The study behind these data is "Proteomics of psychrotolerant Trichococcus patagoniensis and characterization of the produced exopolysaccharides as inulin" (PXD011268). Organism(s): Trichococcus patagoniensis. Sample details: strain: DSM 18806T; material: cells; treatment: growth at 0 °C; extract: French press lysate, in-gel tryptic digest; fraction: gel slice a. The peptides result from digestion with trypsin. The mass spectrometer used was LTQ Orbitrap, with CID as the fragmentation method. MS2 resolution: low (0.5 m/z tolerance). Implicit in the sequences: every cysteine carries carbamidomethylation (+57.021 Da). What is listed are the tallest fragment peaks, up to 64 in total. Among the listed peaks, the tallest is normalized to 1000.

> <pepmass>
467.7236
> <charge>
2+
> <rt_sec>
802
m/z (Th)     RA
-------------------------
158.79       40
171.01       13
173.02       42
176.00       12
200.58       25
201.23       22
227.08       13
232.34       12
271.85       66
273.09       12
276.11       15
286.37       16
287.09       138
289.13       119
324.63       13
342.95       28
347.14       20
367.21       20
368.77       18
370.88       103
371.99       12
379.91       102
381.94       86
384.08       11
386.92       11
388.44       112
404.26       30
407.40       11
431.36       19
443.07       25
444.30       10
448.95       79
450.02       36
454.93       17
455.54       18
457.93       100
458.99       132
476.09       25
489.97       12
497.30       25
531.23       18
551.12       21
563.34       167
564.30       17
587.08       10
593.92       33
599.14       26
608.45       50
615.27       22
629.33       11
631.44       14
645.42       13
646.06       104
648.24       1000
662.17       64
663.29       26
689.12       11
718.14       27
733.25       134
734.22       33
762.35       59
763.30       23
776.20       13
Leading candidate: TGQPFDNR (prob. 98%)
Molecular formula: C39H59N13O14; Backbone bonds with an ion: 4 of 7; Protein match: DNA-directed RNA polymerase subunit beta (rpoB, A0A2T5IJE2); Location: 1018-1025; Organism: Trichococcus patagoniensis; Neutral mass: 933.433 Da
Peak assignments:
y2 289.13
y3 404.26
y4 551.12
y5 648.24
b3 287.09
b6 646.06
y6-H2O²⁺ 379.91
b4-NH3 367.21
prec-H2O²⁺ 458.99